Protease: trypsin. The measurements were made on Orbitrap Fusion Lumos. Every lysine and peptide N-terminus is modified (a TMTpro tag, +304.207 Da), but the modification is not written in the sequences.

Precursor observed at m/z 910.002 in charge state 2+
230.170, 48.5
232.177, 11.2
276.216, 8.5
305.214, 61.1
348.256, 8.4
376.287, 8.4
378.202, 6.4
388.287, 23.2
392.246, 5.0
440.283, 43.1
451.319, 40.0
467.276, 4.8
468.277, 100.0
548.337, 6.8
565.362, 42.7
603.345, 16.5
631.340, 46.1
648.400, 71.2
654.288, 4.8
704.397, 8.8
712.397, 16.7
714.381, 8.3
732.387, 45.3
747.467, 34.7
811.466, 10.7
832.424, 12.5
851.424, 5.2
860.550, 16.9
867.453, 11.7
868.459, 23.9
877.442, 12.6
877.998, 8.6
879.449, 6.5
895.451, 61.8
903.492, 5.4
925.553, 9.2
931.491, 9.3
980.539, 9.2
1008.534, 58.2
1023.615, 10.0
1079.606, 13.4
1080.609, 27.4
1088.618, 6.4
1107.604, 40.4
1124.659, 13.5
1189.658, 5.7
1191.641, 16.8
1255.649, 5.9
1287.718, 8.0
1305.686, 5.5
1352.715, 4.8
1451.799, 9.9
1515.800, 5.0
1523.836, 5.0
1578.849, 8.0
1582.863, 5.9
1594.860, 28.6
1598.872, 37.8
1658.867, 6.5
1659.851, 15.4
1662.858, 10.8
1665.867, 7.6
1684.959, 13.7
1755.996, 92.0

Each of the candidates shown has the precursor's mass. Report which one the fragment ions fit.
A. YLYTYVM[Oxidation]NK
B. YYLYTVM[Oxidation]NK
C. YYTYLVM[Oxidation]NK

C. Matching the b and y ions to the spectrum gives 7 for A, 8 for B and 10 for C.

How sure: 99%
Ions assigned:
| m/z | ion |
|---|---|
| 451.32 | y1 |
| 565.36 | y2 |
| 712.40 | y3 |
| 811.47 | y4 |
| 468.28 | b1 |
| 631.34 | b2 |
| 732.39 | b3 |
| 895.45 | b4 |
| 1008.53 | b5 |
| 1107.60 | b6 |
| 548.34 | y2-NH3 |
| 648.40 | y3-CH4SO |
| 747.47 | y4-CH4SO |
| 860.55 | y5-CH4SO |
| 1023.62 | y6-CH4SO |
| 1124.66 | y7-CH4SO |
| 1287.72 | y8-CH4SO |
| 714.38 | b3-H2O |
| 877.44 | b4-H2O |
| 440.28 | a1 |
| 603.35 | a2 |
| 704.40 | a3 |
| 867.45 | a4 |
| 980.54 | a5 |
| 1079.61 | a6 |
| 878.00 | p-CH4SO 2+ |
| 378.20 | int TYL |
| 305.21 | cleaved tag |